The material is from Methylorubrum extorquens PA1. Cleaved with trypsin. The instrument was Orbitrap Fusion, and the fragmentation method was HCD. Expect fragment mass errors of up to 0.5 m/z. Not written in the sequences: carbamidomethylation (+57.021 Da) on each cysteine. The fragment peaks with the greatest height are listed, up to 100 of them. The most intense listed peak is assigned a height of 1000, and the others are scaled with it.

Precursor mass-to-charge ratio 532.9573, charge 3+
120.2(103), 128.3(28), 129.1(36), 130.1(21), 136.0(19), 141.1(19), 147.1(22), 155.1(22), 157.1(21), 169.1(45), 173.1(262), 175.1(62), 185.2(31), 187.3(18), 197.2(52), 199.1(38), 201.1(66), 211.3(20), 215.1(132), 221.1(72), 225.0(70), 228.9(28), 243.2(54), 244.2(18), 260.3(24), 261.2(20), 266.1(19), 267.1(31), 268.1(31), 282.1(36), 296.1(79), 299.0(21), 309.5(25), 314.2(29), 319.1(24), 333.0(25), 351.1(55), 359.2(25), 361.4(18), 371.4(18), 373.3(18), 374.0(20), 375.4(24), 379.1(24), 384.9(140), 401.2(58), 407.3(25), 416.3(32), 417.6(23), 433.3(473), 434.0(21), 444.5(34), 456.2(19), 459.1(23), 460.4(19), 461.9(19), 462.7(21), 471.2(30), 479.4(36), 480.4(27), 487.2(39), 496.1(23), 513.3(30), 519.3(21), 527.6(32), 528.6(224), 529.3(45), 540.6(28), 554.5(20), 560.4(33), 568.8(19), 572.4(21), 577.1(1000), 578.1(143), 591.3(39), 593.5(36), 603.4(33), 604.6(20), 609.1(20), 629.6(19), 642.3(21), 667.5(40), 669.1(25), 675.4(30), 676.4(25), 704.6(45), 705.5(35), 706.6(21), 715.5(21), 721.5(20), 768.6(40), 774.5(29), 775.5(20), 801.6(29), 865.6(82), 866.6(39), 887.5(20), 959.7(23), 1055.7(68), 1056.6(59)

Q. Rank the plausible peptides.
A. ELAMPPALVDWAKR
Match confidence: 0.99

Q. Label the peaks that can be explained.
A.
577.1 → y10²⁺
528.6 → y9²⁺
215.1 → a2
1055.7 → y9
243.2 → b2
560.4 → y4
675.4 → y5
314.2 → b3
774.5 → y6
887.5 → y7

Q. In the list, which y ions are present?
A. y4, y5, y6, y7, y9 and y10.

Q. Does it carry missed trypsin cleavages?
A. The count is 1, after K13.

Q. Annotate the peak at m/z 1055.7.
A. The identity of the m/z 1055.7 peak is y9: the last 9 residues (PALVDWAKR), charge 1+.